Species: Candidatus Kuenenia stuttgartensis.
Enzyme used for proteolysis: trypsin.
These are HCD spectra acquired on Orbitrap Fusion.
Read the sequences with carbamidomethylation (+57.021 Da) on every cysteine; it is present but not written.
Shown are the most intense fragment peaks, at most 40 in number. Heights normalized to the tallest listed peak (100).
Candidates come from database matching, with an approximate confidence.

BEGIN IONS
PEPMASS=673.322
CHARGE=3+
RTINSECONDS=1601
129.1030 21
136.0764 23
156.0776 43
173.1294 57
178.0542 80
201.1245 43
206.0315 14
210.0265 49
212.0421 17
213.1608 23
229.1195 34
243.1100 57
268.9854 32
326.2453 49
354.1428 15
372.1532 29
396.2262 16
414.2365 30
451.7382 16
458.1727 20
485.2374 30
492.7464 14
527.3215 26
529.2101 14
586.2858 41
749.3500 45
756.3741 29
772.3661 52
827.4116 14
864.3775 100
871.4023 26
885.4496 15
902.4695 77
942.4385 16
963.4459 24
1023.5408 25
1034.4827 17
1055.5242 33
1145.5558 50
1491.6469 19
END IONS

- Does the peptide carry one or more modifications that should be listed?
  No modifications to list.

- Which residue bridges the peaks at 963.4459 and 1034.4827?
  A residue mass of 71.0371, that of alanine (A), matches the observed gap of 71.0368.

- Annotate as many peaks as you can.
  y1 +H 156.08 | y2 +S 243.11 | y3 +E 372.15 | y4 +L 485.24 | y5 +T 586.29 | y6 +Y 749.35 | y7 +D 864.38 | y8 +V 963.45 | y9 +A 1034.48 | y13 1491.65 | b2 +ID 229.12 | b4 +GK 414.24 | b5 +L 527.32 | b9++ 492.75 | b10 +A 1055.52 | y3-H2O 354.14 | b4-H2O 396.23 | a2 201.12 | int. PNMD 458.17 | int. PNMDA 529.21 | Imm-Y 136.08

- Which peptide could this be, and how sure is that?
  IDGKLPNMDAVDYTLESH (0.99)

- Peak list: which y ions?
  y1, y2, y3, y4, y5, y6, y7, y8, y9 and y13.

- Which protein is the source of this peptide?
  Putative outer membrane protein (OMP) (KSMBR1_1628, Q1PZX1, Kuenenia stuttgartiensis), residues 355 to 372; number of other genes with the same peptide: 1.